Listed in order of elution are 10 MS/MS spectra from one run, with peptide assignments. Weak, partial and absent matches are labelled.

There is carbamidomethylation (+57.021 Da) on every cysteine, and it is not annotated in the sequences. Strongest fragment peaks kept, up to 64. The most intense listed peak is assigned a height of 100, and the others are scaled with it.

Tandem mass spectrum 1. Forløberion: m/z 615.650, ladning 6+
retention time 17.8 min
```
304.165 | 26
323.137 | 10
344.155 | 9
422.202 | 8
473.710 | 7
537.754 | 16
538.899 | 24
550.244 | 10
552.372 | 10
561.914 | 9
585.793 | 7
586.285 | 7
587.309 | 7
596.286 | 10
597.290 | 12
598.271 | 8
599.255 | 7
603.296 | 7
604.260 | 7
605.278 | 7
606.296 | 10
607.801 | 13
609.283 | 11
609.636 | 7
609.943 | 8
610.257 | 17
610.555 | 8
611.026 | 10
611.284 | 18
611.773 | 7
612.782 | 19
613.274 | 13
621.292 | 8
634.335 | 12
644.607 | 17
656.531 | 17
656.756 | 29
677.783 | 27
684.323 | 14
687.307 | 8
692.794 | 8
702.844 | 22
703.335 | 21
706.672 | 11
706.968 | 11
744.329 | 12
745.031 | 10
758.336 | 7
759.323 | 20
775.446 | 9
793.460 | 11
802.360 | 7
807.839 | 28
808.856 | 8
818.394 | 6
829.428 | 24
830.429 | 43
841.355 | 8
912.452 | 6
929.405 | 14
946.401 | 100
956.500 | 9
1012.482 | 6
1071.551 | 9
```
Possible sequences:
* KLNPVPGSYPTQSCHPHLSPSHPVSQTQHASGQK	60%
* another sequence or form	40%
Fragment annotation:
m/z 585.793: y11++
m/z 634.335: y12++
m/z 702.844: y13++
m/z 775.446: b8-H2O
m/z 793.460: b8
m/z 1071.551: y20-H2O++

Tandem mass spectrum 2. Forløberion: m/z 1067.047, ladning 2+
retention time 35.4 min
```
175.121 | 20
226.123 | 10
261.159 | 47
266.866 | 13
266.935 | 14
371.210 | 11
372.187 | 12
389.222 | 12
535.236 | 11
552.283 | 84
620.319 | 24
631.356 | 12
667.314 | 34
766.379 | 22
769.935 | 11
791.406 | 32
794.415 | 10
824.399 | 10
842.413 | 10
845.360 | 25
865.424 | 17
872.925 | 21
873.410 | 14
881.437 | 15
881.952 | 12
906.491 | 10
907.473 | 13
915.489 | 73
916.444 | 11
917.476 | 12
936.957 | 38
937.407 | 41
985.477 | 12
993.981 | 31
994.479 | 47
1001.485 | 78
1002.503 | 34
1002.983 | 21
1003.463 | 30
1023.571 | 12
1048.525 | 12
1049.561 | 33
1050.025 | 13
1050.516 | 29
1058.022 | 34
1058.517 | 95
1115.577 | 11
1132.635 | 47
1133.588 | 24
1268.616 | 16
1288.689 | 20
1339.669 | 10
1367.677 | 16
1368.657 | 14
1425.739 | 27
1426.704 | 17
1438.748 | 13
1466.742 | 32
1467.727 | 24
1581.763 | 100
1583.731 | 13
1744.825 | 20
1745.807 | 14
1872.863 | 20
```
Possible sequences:
* MGDFGSIHRPGIVVDYQNK	99%
Fragment annotation:
m/z 261.159: y2
m/z 372.187: y3-NH3
m/z 389.222: y3
m/z 552.283: y4
m/z 667.314: y5
m/z 766.379: y6
m/z 769.935: y13++
m/z 791.406: b15++
m/z 845.360: b8
m/z 865.424: y7
m/z 872.925: b16++
m/z 906.491: y16-H2O++
m/z 915.489: y16++
m/z 936.957: b17++
m/z 985.477: b18-NH3++
m/z 993.981: b18++
m/z 994.479: b18++ isotope
m/z 1058.022: p-H2O++
m/z 1058.517: p-NH3++
m/z 1115.577: y10-NH3
m/z 1268.616: b12
m/z 1288.689: y11
m/z 1367.677: b13
m/z 1425.739: y12
m/z 1466.742: b14
m/z 1581.763: b15
m/z 1744.825: b16

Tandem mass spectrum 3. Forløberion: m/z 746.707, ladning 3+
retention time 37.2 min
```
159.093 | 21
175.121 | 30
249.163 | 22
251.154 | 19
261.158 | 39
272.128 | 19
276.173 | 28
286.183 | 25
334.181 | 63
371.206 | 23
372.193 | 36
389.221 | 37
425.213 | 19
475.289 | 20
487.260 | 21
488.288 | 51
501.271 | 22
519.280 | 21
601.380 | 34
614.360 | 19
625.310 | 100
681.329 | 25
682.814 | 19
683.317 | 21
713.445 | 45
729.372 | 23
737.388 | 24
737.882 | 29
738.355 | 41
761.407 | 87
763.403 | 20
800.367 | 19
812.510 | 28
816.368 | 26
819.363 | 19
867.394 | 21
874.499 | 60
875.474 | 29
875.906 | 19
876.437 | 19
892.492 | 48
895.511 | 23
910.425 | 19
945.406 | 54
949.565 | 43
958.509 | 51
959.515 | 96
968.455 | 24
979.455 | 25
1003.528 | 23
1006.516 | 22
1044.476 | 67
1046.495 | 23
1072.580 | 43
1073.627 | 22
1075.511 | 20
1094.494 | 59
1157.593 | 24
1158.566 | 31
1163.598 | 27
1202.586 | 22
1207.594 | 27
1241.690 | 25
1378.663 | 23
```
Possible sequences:
* FKKPEGSWDCELCLVQNK	99%
Fragment annotation:
m/z 159.093: immonium W
m/z 261.158: y2
m/z 276.173: b2
m/z 371.206: y3-H2O
m/z 372.193: y3-NH3
m/z 389.221: y3
m/z 488.288: y4
m/z 601.380: y5
m/z 682.814: b11++
m/z 683.317: b11++ isotope
m/z 761.407: y6
m/z 819.363: b13++
m/z 867.394: b14-NH3++
m/z 874.499: y7
m/z 875.906: b14++
m/z 1003.528: y8
m/z 1046.495: b17++
m/z 1075.511: b9

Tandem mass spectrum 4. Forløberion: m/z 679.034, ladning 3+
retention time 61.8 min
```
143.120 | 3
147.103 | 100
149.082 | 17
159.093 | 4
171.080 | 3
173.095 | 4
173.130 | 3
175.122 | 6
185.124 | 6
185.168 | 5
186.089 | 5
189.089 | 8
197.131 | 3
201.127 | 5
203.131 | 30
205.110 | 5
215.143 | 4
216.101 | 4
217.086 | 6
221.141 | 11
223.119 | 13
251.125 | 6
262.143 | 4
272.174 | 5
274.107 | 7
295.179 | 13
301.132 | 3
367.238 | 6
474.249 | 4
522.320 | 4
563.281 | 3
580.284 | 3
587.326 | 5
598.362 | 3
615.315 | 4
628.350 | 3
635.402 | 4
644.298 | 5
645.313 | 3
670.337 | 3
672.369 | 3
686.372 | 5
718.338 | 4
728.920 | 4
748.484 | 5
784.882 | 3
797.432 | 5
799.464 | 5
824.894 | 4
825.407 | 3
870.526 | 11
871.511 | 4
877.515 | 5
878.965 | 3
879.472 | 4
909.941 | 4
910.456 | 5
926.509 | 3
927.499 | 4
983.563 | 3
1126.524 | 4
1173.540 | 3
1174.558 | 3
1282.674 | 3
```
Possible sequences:
* MFYHISLEHEILLHPR	90%
Fragment annotation:
m/z 175.122: y1
m/z 251.125: a2
m/z 272.174: y2
m/z 522.320: y4
m/z 635.402: y5
m/z 644.298: b10++
m/z 672.369: y11++
m/z 728.920: y12++
m/z 748.484: y6
m/z 797.432: y13++
m/z 877.515: y7
m/z 878.965: y14++
m/z 879.472: y14++ isotope

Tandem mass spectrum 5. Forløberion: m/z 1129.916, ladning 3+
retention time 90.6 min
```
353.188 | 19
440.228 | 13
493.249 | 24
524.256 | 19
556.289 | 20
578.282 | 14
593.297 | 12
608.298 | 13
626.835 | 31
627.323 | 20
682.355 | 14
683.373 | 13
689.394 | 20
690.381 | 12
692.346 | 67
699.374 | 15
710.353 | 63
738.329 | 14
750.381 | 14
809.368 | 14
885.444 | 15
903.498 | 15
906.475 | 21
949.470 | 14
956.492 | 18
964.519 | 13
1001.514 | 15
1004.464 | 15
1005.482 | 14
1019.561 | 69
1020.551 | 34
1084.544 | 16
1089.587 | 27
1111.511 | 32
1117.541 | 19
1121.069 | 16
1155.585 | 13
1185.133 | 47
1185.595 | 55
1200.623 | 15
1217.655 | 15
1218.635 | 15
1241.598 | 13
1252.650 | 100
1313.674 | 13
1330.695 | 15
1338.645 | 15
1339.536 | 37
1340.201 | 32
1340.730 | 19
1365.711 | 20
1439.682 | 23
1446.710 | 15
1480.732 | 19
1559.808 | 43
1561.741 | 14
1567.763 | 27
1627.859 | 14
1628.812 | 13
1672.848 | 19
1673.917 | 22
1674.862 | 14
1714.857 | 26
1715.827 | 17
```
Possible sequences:
* SHGLESVPVLPGSGEAGVSFDLPAQADTLHSANK	90%
Fragment annotation:
m/z 524.256: b5
m/z 556.289: y5
m/z 578.282: y11++
m/z 682.355: a7
m/z 683.373: y13++
m/z 692.346: b7-H2O
m/z 710.353: b7
m/z 750.381: b16-H2O++
m/z 885.444: y8
m/z 906.475: b9
m/z 956.492: y9
m/z 1019.561: b10
m/z 1084.544: y10
m/z 1155.585: y11
m/z 1241.598: y25++
m/z 1252.650: y12
m/z 1330.695: y27-H2O++
m/z 1365.711: y13
m/z 1446.710: b15
m/z 1480.732: y14
m/z 1714.857: y16

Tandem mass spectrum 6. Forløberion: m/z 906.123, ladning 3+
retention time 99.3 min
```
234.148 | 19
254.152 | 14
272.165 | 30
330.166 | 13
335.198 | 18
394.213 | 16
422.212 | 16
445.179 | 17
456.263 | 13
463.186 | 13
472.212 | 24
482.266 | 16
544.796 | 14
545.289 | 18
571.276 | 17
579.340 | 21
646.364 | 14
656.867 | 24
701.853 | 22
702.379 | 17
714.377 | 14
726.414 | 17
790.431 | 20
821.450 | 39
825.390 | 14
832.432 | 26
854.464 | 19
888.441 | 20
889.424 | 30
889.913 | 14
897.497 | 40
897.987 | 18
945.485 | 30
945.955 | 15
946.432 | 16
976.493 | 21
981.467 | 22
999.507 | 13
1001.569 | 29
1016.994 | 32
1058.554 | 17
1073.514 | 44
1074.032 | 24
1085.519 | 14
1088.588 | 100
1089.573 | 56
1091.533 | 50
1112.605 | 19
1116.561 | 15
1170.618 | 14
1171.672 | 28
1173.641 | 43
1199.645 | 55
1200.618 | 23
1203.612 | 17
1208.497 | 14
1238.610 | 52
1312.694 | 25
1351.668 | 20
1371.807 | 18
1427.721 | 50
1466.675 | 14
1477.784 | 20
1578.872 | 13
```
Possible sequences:
* LDQDVLAALECADVDPHQFPAVHR	90%
Fragment annotation:
m/z 394.213: y3-NH3
m/z 472.212: b4
m/z 544.796: y9++
m/z 571.276: b5
m/z 579.340: y5
m/z 726.414: y6
m/z 854.464: y7
m/z 889.424: y15++
m/z 945.955: y16++
m/z 981.467: y17++
m/z 1016.994: y18++
m/z 1073.514: y19++
m/z 1088.588: y9
m/z 1203.612: y10

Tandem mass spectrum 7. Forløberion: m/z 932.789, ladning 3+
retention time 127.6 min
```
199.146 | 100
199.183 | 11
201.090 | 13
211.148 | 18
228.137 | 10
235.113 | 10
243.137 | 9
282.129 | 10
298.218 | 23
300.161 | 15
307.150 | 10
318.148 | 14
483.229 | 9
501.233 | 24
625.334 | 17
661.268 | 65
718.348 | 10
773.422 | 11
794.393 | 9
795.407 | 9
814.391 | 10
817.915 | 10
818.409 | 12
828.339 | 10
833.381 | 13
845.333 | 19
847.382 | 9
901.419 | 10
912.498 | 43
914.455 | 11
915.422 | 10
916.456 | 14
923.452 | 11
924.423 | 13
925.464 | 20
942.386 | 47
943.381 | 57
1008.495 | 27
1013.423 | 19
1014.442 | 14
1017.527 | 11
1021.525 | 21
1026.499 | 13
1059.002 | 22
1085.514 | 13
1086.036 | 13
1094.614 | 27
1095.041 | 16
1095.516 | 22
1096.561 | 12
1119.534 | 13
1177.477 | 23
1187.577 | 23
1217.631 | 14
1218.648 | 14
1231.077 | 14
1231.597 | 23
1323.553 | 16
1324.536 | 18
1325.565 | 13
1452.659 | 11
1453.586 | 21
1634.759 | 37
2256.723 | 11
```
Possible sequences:
* TSFSWATPFHPCLENPALDLSSYR	90%
Fragment annotation:
m/z 318.148: b3-H2O
m/z 625.334: y5
m/z 1008.495: y17++
m/z 1021.525: y9
m/z 1059.002: y18++
m/z 1085.514: y19-H2O++
m/z 1086.036: y19-NH3++
m/z 1187.577: y20++
m/z 1231.077: y21++
m/z 1634.759: y14

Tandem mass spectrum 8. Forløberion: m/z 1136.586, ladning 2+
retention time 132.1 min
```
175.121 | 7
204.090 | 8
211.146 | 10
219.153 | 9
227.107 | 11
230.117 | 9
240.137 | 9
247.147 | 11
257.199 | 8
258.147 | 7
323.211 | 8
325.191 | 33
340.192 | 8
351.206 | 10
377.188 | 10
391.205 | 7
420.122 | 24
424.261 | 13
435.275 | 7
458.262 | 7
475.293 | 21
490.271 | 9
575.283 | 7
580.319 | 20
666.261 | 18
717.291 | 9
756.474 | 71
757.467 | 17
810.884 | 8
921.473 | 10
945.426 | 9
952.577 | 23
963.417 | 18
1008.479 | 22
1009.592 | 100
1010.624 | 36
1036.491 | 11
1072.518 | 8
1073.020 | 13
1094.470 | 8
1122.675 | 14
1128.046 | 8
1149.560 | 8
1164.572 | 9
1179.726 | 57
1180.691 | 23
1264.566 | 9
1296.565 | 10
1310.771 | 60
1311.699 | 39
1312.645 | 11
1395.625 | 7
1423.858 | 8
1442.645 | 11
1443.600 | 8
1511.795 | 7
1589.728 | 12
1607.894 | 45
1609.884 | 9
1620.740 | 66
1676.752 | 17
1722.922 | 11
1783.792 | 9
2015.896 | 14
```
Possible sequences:
* KKPEISFMFQDEIEDFLR	90%
Fragment annotation:
m/z 175.121: y1
m/z 257.199: b2
m/z 435.275: y3
m/z 921.473: y7
m/z 1008.479: y16++
m/z 1036.491: y8
m/z 1072.518: y17++
m/z 1073.020: y17++ isotope
m/z 1128.046: p-NH3++
m/z 1164.572: y9
m/z 1442.645: y11
m/z 1589.728: y12
m/z 1676.752: y13

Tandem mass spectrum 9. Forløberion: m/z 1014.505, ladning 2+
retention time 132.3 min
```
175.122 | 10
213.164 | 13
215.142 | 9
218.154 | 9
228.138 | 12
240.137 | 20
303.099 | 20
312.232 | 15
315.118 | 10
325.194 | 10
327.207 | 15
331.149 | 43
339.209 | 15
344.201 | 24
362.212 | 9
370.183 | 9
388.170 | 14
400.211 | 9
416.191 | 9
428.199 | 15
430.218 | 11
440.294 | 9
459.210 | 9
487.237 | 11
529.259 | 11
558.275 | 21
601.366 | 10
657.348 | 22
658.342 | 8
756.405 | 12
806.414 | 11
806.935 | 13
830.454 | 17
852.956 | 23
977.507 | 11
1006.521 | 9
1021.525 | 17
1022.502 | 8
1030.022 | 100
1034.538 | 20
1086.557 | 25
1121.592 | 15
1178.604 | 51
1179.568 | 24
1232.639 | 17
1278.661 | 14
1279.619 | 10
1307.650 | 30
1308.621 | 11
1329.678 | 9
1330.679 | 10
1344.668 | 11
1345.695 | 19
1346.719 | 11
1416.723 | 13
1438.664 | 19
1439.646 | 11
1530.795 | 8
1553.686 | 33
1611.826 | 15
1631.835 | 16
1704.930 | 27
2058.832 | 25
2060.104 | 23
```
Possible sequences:
* LTFIDMEGSGFGGDLEALR	90%
Fragment annotation:
m/z 175.122: y1
m/z 215.142: b2
m/z 344.201: b3-H2O
m/z 362.212: b3
m/z 601.366: y5
m/z 756.405: y7-NH3
m/z 830.454: y8
m/z 977.507: y9
m/z 1034.538: y10
m/z 1178.604: y12
m/z 1307.650: y13
m/z 1438.664: y14
m/z 1553.686: y15

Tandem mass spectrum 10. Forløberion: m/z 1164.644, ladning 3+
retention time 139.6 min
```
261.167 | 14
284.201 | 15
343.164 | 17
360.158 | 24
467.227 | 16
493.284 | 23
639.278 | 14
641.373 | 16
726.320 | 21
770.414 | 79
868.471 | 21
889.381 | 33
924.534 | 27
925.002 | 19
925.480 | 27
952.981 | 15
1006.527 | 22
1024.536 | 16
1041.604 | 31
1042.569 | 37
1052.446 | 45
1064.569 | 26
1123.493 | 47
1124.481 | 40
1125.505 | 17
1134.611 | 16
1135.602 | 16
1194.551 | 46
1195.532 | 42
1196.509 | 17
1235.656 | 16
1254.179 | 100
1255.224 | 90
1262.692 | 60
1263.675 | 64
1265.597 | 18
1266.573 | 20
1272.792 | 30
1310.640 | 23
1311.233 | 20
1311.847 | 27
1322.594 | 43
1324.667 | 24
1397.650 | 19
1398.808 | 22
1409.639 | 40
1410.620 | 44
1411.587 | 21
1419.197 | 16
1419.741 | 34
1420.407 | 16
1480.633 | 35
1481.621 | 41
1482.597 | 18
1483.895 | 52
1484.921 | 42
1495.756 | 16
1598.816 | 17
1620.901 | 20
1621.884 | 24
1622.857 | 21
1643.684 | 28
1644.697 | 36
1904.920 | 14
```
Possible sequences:
* AIVQDQGCLPGLILFMDHPNPPVVHSALLALR	60%
* another sequence or form	40%
Fragment annotation:
m/z 284.201: b3
m/z 868.471: y16++
m/z 925.002: y17-H2O++
m/z 925.480: y17-NH3++
m/z 1254.179: y23++
m/z 1272.792: y12
m/z 1483.895: y14
m/z 1620.901: y15
Another precursor seems to contribute: RELELEPGPLQPFDLLYASGAAAYYSGDYER, 3+, precursor 1164.26. Ions: y3 467.227, b10 1134.611, y14 1480.633, y15 1643.684

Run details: The sample comes from Homo sapiens. The sample: strain: HK-2; material: cells. The peptides come from proteins digested with trypsin. Instrument and fragmentation method: Q Exactive, HCD.